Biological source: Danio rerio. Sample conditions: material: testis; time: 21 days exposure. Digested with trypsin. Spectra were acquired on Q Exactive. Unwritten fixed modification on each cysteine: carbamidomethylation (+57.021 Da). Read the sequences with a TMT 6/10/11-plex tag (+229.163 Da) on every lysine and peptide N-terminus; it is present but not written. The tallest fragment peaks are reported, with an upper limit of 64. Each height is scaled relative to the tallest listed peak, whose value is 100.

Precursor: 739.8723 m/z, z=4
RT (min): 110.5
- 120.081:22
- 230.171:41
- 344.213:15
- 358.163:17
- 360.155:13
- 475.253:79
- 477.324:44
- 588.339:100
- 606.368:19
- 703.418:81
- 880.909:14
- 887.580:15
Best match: NMIPFDQMTIEDLNNTFPETK - fairly confident
Elemental formula: C125[13C]8H208N28[15N]2O41S2
Theoretical neutral mass: 2955.4764 Da
Intensity explained: 94%
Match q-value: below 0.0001
From protein: ATP synthase subunit d, mitochondrial (atp5pd, Q6PC77)
Position in protein: 124-144
Species: Danio rerio
Order not fixed by the main ion series: P4-F17, T20-K21
Labelled peaks:
y2 477.32
y3 606.37
y4 703.42
b1 344.21
b2 475.25
b3 588.34
IED internal 358.16
PFD internal 360.16
imm F 120.08
intact tag 230.17